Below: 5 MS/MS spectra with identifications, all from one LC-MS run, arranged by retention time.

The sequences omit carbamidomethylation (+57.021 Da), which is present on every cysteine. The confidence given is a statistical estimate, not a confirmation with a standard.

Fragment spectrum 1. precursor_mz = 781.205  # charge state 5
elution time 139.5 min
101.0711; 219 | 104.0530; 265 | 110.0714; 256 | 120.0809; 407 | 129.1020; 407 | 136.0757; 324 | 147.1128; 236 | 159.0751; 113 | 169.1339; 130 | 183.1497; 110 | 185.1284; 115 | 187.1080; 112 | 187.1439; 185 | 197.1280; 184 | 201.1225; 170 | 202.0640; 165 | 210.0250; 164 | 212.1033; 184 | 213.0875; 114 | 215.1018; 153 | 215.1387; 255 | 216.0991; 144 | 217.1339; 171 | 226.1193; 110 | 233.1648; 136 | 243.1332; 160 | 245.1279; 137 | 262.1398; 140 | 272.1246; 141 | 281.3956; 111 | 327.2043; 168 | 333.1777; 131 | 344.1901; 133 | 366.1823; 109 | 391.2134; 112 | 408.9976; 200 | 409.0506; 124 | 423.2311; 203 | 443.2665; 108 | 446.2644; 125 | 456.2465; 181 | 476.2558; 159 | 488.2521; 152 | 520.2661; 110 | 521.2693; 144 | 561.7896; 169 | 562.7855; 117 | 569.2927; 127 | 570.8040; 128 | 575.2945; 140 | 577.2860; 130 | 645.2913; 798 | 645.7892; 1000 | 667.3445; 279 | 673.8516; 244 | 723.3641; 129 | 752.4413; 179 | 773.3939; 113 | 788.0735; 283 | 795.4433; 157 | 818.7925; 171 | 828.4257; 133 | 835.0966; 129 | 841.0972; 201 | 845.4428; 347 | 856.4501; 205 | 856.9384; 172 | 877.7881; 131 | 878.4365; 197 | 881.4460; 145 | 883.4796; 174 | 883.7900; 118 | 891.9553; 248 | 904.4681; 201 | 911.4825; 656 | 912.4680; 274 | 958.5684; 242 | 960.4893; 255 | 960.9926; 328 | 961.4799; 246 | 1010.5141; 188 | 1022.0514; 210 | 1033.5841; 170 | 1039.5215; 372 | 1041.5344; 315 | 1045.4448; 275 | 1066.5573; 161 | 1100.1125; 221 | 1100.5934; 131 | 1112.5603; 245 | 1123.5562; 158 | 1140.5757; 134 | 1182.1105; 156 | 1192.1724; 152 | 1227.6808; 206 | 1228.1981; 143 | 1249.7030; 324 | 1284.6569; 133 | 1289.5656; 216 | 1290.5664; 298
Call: DAIRPNLMQTLEGTPVFVHAGPFANIAHGNSSILADK, 90%
Elemental formula: C173H273N49O52S
Matched intensity: 35%
Bonds covered: 16 of 36
Source protein: C-1-tetrahydrofolate synthase, cytoplasmic (DPMN_089028, A0A9D4KVM2)
Ions assigned:
101.0711 imm(Q)
104.0530 imm(M)
110.0714 imm(H)
120.0809 imm(F)
129.1020 y1-H2O
147.1128 y1
159.0751 a2
226.1193 int(AGP)
262.1398 y2
333.1777 y3
443.2665 int(PVFV)
446.2644 y4
456.2465 b8 2+
520.2661 b9 2+
521.2693 y10 2+
561.7896 b10-H2O 2+
570.8040 b10 2+
667.3445 b6
788.0735 y23 3+
856.4501 y17 2+
883.4796 a8
883.7900 y26 3+
891.9553 y18 2+
904.4681 y9
911.4825 b8
960.4893 y19 2+
960.9926 y19 2+ 13C
1039.5215 b9
1041.5344 y10
1112.5603 y11
1123.5562 b10-NH3
1140.5757 b10

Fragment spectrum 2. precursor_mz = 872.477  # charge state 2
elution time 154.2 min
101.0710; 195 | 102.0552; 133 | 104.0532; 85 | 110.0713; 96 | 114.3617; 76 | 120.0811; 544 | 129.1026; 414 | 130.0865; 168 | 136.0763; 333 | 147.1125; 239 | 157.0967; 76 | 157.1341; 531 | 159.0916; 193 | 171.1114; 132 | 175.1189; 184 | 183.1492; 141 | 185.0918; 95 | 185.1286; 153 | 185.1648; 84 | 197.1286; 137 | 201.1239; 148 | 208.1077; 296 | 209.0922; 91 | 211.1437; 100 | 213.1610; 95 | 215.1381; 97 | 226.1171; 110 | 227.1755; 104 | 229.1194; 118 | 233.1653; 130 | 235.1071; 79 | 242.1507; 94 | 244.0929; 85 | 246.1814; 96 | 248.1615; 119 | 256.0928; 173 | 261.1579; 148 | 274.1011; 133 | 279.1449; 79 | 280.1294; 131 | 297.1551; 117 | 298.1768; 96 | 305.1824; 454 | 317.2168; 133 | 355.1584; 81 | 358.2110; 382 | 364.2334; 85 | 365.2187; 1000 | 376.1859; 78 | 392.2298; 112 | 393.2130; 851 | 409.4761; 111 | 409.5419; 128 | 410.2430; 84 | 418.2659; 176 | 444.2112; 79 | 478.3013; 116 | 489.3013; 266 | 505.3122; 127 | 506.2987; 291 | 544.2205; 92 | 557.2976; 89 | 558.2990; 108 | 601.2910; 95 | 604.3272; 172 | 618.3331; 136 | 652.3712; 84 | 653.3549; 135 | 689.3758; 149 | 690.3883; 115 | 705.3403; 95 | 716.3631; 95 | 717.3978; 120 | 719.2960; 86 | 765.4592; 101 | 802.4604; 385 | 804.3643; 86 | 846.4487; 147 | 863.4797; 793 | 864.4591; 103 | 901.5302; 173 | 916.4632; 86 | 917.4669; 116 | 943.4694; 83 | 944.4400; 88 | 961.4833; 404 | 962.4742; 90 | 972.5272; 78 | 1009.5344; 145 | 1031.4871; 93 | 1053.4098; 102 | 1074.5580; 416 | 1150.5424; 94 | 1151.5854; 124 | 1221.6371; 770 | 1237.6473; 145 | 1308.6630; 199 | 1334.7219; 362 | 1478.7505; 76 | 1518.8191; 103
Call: QPAIIFIDELDAIGTK, 99%
Elemental formula: C80H130N18O25
Matched intensity: 59%
Bonds covered: 13 of 15
Source protein: AAA+ ATPase domain-containing protein (DPMN_110236, A0A9D4KC81)
Ions assigned:
101.0710 a1
102.0552 imm(E)
120.0811 imm(F)
129.1026 y1-H2O
130.0865 y1-NH3
147.1125 y1
157.1341 int(AI-CO)
171.1114 int(IG)
185.1286 int(AI)
201.1239 int(ID-CO)
208.1077 b2-H2O
209.0922 b2-NH3
226.1171 b2
227.1755 int(II)
229.1194 int(ID)
233.1653 int(IF-CO)
242.1507 int(AIG)
248.1615 y2
261.1579 int(IF)
279.1449 b3-H2O
280.1294 b3-NH3
297.1551 b3
305.1824 y3
376.1859 int(FID)
392.2298 b4-H2O
393.2130 b4-NH3
410.2430 b4
418.2659 y4
489.3013 y5
505.3122 b5-H2O
506.2987 b5-NH3
604.3272 y6
652.3712 b6-H2O
653.3549 b6-NH3
765.4592 b7-H2O
846.4487 y8
863.4797 parent-H2O 2+
943.4694 y9-H2O
944.4400 y9-NH3
961.4833 y9
1009.5344 b9-H2O
1074.5580 y10
1221.6371 y11
1237.6473 b11-H2O
1308.6630 b12-H2O
1334.7219 y12
1518.8191 y14

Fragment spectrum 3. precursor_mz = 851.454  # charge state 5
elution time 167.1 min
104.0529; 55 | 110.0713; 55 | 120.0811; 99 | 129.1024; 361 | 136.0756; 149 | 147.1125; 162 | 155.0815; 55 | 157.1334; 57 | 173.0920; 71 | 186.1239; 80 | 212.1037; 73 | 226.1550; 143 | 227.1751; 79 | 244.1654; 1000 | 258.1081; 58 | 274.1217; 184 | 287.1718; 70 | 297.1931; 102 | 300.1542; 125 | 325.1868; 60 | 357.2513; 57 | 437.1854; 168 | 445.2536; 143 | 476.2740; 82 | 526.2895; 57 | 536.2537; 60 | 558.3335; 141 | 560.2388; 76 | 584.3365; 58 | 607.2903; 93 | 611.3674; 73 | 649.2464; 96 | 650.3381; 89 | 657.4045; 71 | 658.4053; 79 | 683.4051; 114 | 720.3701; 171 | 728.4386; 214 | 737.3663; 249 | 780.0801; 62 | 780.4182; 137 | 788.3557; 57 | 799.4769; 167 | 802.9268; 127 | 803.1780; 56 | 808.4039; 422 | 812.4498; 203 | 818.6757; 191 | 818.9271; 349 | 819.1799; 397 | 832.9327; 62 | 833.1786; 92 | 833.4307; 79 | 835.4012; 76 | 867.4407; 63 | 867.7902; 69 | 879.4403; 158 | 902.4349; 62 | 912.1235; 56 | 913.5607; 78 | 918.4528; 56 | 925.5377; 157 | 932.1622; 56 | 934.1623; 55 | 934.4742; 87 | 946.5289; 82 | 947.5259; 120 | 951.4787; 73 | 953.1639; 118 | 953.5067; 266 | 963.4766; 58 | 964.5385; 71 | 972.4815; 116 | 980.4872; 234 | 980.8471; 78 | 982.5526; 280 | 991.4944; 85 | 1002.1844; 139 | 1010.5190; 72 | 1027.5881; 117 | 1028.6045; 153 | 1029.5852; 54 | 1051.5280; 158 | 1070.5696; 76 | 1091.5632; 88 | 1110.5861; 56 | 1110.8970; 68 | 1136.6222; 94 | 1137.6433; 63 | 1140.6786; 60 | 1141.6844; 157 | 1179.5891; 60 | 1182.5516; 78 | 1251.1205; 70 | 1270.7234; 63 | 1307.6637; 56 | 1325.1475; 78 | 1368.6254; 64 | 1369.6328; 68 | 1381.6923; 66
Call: TGKPLSVELGPGIM[Oxidation]GSIFDGIQRPLEDIAHLM[Oxidation]QSIYIPK, 90%
Elemental formula: C191H310N48O57S2
Matched intensity: 40%
Bonds covered: 15 of 38
Source protein: H(+)-transporting two-sector ATPase (DPMN_076051, A0A9D3YIE1)
Ions assigned:
104.0529 imm(M)
110.0713 imm(H)
120.0811 imm(F)
129.1024 y1-H2O
136.0756 imm(Y)
147.1125 y1
212.1037 int(GPG)
226.1550 y2-H2O
244.1654 y2
287.1718 b3
300.1542 int(ELG)
325.1868 int(LGPG)
357.2513 y3
526.2895 int(PLSVE)
584.3365 b6
650.3381 y11-NH3 2+
683.4051 b7
780.0801 y20 3+
780.4182 y20 3+ 13C
812.4498 b8
818.9271 b17-NH3 2+
867.4407 y22 3+
925.5377 b9
934.1623 y24 3+
953.1639 y25 3+
953.5067 y25 3+ 13C
964.5385 b10-H2O
982.5526 b10
1002.1844 y26 3+
1091.5632 y9-NH3
1136.6222 b12
Probably mixed in: LCYVALDFEQEMATAASSSSLEK (3+), giving b2 274.1217, b3 437.1854, y4 476.2740, b4 536.2537, b5 607.2903, b6 720.3701, y7 737.3663, y8 808.4039, b7 835.4012, y9 879.4403, y10 980.4872, y11 1051.5280

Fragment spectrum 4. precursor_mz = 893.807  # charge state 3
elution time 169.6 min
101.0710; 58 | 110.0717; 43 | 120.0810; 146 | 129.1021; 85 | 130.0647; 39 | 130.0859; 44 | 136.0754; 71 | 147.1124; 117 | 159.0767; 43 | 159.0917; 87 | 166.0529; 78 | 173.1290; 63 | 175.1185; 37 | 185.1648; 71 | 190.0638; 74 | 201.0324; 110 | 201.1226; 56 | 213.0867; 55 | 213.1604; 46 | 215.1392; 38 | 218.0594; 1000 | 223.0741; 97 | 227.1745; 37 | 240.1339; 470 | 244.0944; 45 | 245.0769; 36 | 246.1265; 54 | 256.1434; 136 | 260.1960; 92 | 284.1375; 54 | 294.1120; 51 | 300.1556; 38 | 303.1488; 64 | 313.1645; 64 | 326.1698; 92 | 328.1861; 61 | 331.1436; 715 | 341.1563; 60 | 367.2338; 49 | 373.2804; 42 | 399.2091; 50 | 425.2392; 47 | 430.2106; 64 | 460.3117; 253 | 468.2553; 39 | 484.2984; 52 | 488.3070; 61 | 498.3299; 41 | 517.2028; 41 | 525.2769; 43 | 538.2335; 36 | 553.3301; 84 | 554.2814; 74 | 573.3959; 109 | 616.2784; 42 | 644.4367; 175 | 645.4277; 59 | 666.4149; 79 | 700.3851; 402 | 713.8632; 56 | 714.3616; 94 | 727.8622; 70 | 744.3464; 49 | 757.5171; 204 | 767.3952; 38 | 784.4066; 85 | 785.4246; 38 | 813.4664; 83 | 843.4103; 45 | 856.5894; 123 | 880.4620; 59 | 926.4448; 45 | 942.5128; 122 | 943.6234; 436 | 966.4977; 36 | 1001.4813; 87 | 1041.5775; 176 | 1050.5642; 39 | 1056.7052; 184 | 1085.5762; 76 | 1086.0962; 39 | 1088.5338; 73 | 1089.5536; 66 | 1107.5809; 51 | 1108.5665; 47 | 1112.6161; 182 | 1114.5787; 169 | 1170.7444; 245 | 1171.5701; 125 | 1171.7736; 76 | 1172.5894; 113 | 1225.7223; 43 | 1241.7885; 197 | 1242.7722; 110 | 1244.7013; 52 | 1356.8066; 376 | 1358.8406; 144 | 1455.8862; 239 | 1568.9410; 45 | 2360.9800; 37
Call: FGIAHAM[Oxidation]SLGLGPWLAVEIPDLVEK, 99%
Elemental formula: C125H195N29O34S
Matched intensity: 20%
Bonds covered: 11 of 24
Source protein: Ubiquitin-fold modifier-conjugating enzyme 1 (DPMN_080131, A0A9D3YQA4)
Ions assigned:
110.0717 imm(H)
120.0810 imm(F)
129.1021 y1-H2O
130.0859 y1-NH3
147.1124 y1
159.0917 imm(W)
488.3070 y4
700.3851 y6
727.8622 b14 2+
744.3464 b7
784.4066 b15 2+
813.4664 y7
880.4620 b9-CH4SO
926.4448 b9-H2O
942.5128 y8
1001.4813 b10
1041.5775 y9
1050.5642 b11-CH4SO
1112.6161 y10
1114.5787 b11

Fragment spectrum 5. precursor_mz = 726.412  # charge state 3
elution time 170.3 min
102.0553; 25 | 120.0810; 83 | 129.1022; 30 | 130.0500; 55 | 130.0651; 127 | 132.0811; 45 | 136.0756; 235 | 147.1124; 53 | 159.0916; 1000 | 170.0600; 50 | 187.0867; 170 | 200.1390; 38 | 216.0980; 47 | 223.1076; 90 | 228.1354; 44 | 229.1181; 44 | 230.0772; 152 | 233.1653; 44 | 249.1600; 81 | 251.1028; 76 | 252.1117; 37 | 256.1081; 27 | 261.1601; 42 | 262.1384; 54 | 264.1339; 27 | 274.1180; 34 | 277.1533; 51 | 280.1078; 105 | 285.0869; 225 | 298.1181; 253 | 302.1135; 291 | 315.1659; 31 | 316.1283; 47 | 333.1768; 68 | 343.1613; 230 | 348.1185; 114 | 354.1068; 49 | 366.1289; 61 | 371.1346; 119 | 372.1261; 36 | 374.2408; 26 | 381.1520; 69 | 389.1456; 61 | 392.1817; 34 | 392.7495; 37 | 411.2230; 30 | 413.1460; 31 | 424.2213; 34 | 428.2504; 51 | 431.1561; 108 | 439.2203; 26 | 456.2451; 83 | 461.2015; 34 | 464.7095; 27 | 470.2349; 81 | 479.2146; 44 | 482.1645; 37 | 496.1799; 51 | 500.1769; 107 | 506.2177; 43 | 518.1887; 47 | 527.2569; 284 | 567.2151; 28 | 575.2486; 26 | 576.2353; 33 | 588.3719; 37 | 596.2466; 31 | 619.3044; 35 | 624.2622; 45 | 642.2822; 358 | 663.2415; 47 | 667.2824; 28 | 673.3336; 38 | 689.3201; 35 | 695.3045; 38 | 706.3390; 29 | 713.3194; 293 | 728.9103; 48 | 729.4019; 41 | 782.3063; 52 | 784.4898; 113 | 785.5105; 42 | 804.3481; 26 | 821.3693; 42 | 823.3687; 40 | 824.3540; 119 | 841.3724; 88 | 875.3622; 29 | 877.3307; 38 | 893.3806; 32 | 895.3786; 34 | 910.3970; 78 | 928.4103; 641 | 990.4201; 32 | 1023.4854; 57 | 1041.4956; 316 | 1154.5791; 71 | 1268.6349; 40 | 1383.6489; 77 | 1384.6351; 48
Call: LFYLALPPSVYEPVTLNIK, 90%
Elemental formula: C107H165N21O27
Matched intensity: 9%
Bonds covered: 7 of 18
Ions assigned:
102.0553 imm(E)
120.0810 imm(F)
129.1022 y1-H2O
136.0756 imm(Y)
147.1124 y1
233.1653 a2
261.1601 b2
374.2408 y3
392.7495 y7 2+
424.2213 b3
588.3719 y5
728.9103 y13 2+
784.4898 y7

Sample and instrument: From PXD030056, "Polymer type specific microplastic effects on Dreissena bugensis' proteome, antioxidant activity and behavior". Source species: Dreissena rostriformis bugensis. The sample: material: digestive gland. Proteolytic enzyme: trypsin. Instrument used: Q Exactive HF-X.